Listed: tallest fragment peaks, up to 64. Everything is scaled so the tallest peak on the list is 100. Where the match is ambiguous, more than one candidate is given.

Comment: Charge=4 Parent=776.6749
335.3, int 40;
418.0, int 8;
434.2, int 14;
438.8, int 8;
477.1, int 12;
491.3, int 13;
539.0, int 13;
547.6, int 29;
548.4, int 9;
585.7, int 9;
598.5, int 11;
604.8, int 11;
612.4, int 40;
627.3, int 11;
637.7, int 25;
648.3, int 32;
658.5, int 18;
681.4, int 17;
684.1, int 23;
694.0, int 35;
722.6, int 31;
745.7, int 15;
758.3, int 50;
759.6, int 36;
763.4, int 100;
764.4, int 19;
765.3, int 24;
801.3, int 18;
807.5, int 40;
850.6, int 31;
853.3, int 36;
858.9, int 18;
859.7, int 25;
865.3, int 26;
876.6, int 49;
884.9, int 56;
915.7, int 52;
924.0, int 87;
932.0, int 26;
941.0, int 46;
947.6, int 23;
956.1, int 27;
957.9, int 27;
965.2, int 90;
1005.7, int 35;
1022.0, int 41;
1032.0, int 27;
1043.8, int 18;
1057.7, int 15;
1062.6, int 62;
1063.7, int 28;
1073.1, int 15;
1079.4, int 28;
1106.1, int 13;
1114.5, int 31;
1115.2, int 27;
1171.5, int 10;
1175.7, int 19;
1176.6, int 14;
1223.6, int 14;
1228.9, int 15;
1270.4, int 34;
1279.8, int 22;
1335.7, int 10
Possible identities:
  IIKENIQAALEYGAVDTVIDAIDTIVTSK: 0.99
Formula: C138H231N33O47; Explained intensity: 61%; Precursor neutral mass: 3102.670 Da; Order taken from the database: I1-N5, I6-A9, T24-I25, T27-K29
Annotated peaks:
763.4 → y7
965.2 → b18^2
1062.6 → y10
915.7 → b17^2
758.3 → b14^2
876.6 → y8
941.0 → y18^2
1022.0 → b19^2
807.5 → b15^2
335.3 → y3
612.4 → b11^2
694.0 → b12^2
1005.7 → y19^2
1270.4 → b24-H2O^2
648.3 → y6
722.6 → b13^2
1114.5 → b21^2
1063.7 → y10 M+1
1079.4 → b20^2
956.1 → b18-H2O^2
865.3 → b16^2
859.7 → y17^2
947.6 → y9
1175.7 → y11
764.4 → y7 M+1
1228.9 → b23^2
434.2 → y4
1176.6 → y11 M+1
1223.6 → b11
491.3 → b9^2
598.5 → b5
1335.7 → b25^2
1171.5 → b22^2
438.8 → y8^2

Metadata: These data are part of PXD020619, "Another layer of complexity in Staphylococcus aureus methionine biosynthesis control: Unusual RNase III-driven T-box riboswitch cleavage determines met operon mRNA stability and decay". This sample is of Staphylococcus aureus subsp. aureus str. Newman origin. Sample conditions: strain: Newman; material: cells; medium: chemically defined medium without methionine; treatment: methionine addition after methionine deprivation; dose: 10 mM methionine. The proteins underwent trypsin digestion. The fragment scans are low resolution (about ±0.5 m/z).